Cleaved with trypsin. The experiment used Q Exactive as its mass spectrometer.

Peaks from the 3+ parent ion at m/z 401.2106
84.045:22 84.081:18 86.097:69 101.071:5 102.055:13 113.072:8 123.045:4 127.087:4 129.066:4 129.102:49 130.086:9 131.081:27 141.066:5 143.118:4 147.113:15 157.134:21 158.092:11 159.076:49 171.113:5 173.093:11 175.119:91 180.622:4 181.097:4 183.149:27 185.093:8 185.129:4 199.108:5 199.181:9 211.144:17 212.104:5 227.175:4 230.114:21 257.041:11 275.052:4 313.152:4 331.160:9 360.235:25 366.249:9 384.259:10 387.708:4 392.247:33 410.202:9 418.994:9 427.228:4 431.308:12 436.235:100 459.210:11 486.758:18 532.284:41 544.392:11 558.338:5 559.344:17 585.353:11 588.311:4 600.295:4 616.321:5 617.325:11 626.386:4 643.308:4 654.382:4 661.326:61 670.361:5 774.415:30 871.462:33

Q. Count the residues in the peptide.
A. Peptide length = 12 residues.

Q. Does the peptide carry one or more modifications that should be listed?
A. None to report.

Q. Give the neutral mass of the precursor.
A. 1200.610 Da; that is (m/z − 1.00728) times 3.

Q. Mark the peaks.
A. {"175.119": "y1", "360.235": "y3", "180.622": "y3++", "532.284": "y5", "661.326": "y6", "774.415": "y7", "387.708": "y7++", "871.462": "y8", "436.235": "y8++", "486.758": "y9++", "159.076": "b2", "230.114": "b3", "331.160": "b4", "158.092": "y1-NH3", "427.228": "y8-H2O++", "141.066": "b2-H2O", "212.104": "b3-H2O", "313.152": "b4-H2O", "410.202": "b5-H2O", "131.081": "a2", "101.071": "internal-GA-CO", "129.066": "internal-GA", "171.113": "internal-TP-CO", "173.093": "internal-AT", "181.097": "internal-TP-H2O", "183.149": "internal-PL-CO", "199.108": "internal-TP", "211.144": "internal-PL", "84.045": "E-H2O immonium", "84.081": "K-NH3 immonium", "86.097": "L/I immonium", "102.055": "E immonium"}

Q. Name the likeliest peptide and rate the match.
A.
1) TGATPLEGDGKR - near certain, 99%

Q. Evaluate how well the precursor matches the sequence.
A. Theoretical m/z = 401.2106, thus error = +0.1 ppm.

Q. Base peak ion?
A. You are looking at y8++ at m/z 436.235, which corresponds to the last 8 residues (PLEGDGKR), charge 2+.